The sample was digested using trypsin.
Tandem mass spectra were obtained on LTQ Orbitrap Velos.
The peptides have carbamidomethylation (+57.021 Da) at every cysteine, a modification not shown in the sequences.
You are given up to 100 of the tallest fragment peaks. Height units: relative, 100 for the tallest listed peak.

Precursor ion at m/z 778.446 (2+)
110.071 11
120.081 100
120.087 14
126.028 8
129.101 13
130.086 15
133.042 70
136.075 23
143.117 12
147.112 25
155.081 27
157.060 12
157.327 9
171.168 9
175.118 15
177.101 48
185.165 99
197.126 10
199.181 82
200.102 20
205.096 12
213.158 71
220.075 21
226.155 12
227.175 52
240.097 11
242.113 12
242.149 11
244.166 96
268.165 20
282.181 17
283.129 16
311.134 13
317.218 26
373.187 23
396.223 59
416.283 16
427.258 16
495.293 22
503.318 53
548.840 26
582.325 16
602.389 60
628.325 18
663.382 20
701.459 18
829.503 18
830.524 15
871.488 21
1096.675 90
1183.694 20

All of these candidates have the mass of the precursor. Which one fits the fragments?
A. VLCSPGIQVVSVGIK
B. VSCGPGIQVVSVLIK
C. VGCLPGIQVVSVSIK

(A)
The b and y ion matches total 12 for A, 1 for B and 1 for C.

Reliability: 0.99
Explained peaks:
147.112  y1
317.218  y3
416.283  y4
503.318  y5
602.389  y6
701.459  y7
829.503  y8
1096.675  y11
548.840  y11++
1183.694  y12
213.158  b2
373.187  b3
129.101  y1-H2O
130.086  y1-NH3
185.165  a2
242.113  internal-SPG
268.165  internal-PGI
396.223  internal-PGIQ
495.293  internal-PGIQV
133.042  imm. C(cam)